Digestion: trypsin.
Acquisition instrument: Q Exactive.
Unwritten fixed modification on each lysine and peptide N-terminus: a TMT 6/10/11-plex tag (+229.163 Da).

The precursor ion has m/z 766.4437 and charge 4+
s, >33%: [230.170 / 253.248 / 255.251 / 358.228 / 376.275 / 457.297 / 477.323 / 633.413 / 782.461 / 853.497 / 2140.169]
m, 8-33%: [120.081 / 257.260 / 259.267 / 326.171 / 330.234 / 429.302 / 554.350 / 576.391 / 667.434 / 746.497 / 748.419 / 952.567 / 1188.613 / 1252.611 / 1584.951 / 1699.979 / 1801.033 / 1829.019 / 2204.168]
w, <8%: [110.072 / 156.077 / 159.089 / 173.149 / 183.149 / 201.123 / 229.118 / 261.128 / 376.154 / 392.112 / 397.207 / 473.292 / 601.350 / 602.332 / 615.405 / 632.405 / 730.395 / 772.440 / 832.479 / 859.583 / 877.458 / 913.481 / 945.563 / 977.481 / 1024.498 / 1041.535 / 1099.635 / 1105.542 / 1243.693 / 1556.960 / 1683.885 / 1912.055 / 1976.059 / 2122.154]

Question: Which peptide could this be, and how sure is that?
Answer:
1) QVPIDAVFQKDEM(ox)IDIIGVTK, confident, 99%

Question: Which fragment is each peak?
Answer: 376.275 (y1) | 477.323 (y2) | 576.391 (y3) | 633.413 (y4) | 746.497 (y5) | 859.583 (y6) | 358.228 (b1) | 457.297 (b2) | 554.350 (b3) | 667.434 (b4) | 782.461 (b5) | 853.497 (b6) | 952.567 (b7) | 1099.635 (b8) | 1584.951 (b10) | 1699.979 (b11) | 1829.019 (b12) | 1976.059 (b13) | 2204.168 (b15) | 615.405 (y4-H2O) | 1912.055 (b13-CH4SO) | 2140.169 (b15-CH4SO) | 330.234 (a1) | 429.302 (a2) | 1556.960 (a10) | 1801.033 (a12) | 201.123 (internal VT) | 229.118 (internal ID) | 261.128 (internal M(ox)I) | 326.171 (internal PID) | 376.154 (internal M(ox)ID) | 392.112 (internal DEM(ox)) | 397.207 (internal PIDA) | 473.292 (internal KD) | 601.350 (internal QKD) | 602.332 (internal KDE) | 730.395 (internal QKDE) | 748.419 (internal FQKD) | 120.081 (imm F) | 230.170 (whole tag)

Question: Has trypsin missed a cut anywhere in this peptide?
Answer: 1, C-terminal to K10.

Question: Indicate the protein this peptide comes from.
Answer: 60S ribosomal protein L3 (KIW84_065169, A0A9D4WFY5, Pisum sativum), residues 205 to 225.